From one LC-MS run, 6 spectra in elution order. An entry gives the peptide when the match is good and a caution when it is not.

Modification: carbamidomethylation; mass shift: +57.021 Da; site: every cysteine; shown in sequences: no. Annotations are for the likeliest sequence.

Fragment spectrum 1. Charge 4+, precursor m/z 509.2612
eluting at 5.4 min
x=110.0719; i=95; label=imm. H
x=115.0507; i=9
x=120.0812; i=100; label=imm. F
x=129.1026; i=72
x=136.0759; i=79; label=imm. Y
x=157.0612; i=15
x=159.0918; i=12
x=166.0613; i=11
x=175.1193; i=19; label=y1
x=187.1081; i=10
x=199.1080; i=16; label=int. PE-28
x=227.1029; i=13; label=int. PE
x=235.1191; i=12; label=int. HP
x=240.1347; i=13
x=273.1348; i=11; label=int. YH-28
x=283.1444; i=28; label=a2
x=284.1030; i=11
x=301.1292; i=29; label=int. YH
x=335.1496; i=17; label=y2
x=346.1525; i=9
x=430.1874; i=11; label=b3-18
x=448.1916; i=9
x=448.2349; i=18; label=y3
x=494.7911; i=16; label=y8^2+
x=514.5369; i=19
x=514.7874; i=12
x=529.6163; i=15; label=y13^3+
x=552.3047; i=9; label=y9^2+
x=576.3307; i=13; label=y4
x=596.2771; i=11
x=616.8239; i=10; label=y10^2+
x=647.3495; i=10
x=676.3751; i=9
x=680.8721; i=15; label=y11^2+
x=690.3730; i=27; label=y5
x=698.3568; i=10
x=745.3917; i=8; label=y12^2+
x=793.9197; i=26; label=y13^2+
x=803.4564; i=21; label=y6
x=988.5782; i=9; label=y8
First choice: FYHPEKEDGKLNKLCR
Posterior probability: 99%
Mods: only the fixed ones | Error: +0.2 ppm | Precursor neutral mass: 2033.016 Da

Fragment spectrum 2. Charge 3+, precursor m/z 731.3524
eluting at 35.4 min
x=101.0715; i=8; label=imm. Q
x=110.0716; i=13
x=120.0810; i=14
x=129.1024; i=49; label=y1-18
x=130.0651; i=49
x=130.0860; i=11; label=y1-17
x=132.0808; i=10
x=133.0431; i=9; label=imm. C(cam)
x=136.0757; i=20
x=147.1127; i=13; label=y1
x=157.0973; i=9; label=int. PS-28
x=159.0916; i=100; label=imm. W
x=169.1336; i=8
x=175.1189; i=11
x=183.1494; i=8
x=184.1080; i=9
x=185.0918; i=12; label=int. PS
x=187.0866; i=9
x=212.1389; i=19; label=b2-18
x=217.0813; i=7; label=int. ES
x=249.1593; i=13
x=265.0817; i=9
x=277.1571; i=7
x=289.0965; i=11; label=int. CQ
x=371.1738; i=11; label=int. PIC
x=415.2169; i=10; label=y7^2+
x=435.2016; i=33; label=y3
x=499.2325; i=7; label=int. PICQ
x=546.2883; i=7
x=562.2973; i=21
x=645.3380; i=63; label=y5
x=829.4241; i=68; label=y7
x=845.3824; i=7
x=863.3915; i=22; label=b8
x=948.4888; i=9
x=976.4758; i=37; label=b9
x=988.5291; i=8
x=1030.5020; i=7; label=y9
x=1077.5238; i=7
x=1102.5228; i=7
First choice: KTICESSGIWSNPSPICQK
Posterior probability: 90%
Mods: only the fixed ones | Error: -2.2 ppm | Precursor neutral mass: 2191.035 Da

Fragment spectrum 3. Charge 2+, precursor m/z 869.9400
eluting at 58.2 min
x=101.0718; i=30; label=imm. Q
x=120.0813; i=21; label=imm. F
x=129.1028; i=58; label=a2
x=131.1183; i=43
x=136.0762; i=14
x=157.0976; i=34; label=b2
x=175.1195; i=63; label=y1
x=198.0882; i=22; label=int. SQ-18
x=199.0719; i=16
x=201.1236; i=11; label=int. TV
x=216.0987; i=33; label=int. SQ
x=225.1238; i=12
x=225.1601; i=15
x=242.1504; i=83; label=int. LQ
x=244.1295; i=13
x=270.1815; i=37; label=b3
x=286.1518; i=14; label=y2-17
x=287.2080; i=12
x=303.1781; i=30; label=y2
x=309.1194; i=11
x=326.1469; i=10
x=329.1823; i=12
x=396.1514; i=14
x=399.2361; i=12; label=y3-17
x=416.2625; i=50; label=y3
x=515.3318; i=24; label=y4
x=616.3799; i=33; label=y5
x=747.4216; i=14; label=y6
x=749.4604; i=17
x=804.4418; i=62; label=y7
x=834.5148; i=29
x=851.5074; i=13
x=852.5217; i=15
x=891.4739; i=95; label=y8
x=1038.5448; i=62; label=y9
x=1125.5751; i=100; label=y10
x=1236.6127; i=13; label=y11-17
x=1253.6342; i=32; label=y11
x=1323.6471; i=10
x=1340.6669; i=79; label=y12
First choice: GVLQ[+0.9840]SQSFSGMTVLQR
Posterior probability: 70%
Other possibilities: GVLQSQSFSGMTVLQR isolated at M+1 30%
Precursor neutral mass: 1737.865 Da

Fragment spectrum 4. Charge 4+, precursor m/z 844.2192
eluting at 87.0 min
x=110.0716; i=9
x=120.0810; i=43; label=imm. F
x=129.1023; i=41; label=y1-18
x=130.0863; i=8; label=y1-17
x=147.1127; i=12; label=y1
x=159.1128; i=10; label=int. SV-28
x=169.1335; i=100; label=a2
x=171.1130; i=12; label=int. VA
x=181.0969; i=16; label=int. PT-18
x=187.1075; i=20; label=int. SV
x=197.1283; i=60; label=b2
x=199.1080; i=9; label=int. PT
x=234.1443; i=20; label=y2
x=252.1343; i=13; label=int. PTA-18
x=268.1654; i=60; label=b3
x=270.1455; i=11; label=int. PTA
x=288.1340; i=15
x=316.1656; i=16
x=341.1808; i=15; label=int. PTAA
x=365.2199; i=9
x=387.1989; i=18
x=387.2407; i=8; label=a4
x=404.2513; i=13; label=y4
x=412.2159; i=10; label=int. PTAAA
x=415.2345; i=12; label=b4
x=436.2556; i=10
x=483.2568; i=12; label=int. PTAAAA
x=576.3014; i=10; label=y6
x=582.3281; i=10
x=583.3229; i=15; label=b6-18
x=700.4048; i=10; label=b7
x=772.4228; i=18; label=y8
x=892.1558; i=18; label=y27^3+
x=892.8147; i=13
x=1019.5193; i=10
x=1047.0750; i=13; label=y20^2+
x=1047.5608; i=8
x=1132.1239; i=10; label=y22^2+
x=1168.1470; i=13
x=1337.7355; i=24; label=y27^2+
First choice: PVAFSVVPTAAAAVSLKVVARGSFEFPVGDAVSK
Posterior probability: 90%
Mods: none | Error: +0.9 ppm | Precursor neutral mass: 3372.848 Da

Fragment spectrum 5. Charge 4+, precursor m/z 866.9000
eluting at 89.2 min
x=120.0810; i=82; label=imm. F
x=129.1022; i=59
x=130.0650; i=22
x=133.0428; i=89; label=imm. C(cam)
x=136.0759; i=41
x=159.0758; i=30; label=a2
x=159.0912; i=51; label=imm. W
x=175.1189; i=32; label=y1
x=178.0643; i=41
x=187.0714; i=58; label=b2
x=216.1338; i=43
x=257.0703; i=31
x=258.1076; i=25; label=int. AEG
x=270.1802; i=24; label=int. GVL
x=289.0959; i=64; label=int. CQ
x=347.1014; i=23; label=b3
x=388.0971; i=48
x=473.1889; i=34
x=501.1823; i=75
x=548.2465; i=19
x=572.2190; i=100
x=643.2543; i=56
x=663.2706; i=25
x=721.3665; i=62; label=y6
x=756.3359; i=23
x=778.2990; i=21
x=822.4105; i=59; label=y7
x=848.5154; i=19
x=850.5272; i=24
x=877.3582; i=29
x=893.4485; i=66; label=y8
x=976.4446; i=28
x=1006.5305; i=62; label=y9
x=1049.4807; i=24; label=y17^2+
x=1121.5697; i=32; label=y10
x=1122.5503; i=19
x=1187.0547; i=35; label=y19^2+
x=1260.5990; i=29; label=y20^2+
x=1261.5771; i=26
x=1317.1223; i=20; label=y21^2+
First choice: GECQAEGVLFFQGDREWFWDLATGTMKER isolated at M+1
Posterior probability: 80%
Other possibilities: GECQ[+0.9840]AEGVLFFQGDREWFWDLATGTMKER 5%
Precursor neutral mass: 3463.571 Da (M+1 peak)

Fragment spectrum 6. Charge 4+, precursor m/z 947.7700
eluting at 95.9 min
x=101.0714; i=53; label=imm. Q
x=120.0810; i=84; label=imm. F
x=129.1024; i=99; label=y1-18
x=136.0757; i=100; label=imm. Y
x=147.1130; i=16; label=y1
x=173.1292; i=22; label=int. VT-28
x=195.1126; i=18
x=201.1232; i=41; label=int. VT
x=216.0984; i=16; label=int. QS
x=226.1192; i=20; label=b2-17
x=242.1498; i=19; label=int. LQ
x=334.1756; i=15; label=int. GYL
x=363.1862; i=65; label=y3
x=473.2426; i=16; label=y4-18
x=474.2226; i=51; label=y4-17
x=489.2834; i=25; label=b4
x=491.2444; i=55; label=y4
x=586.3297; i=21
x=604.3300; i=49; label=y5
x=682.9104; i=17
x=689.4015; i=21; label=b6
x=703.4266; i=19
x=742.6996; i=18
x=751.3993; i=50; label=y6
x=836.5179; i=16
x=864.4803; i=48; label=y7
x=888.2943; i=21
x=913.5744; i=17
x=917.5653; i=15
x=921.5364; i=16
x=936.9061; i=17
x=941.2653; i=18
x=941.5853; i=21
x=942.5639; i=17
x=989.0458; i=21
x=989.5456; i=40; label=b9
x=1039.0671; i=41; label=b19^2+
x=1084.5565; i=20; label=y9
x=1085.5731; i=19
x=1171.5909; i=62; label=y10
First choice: NKFVTVQATFGTQ[+0.9840]VVEKVVLVSLQSGYLFIQTDK
Posterior probability: 45%
Other possibilities: NKFVTVQATFGTQVVEKVVLVSLQSGYLFIQTDK isolated at M+1 20%; NKFVTVQATFGTQVVEKVVLVSLQ[+0.9840]SGYLFIQTDK 15%; NKFVTVQ[+0.9840]ATFGTQVVEKVVLVSLQSGYLFIQTDK 10%
Precursor neutral mass: 3787.051 Da

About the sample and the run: Organism(s): Homo sapiens. Sample details: material: PBMC supernatant (secretome). The proteins underwent trypsin digestion. Fragmented by HCD.